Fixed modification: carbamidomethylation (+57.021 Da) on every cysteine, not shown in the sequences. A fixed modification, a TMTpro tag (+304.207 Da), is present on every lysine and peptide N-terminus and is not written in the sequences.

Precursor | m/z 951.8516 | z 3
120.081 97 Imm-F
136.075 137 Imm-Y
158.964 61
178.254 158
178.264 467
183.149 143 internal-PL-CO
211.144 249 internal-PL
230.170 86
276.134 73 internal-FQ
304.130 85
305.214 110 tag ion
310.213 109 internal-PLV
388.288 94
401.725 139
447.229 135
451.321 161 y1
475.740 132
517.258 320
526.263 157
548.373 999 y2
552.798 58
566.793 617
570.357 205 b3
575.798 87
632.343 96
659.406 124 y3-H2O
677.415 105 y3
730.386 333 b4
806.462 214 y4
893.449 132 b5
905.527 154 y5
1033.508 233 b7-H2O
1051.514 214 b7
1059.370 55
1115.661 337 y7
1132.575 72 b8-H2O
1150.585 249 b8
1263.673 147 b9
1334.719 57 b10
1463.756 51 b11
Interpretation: PPACYGTVLAEFQPLVEEPK (confident)
Mods: only the fixed ones; Calculated monoisotopic mass: 2852.5279 Da; Error: +1.8 ppm; Share of listed intensity explained: 63%; Precursor neutral mass: 2852.533 Da; Stretches of unproven order: P1-A3, G6-T7, F12-Q13, P14-L15

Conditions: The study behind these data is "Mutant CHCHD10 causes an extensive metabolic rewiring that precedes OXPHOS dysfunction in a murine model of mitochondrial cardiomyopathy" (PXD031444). Organism(s): Mus musculus. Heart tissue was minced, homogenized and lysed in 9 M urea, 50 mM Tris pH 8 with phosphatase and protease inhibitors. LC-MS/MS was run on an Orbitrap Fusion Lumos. Proteolysis was carried out with trypsin. Acquisition: HCD on Orbitrap Fusion Lumos.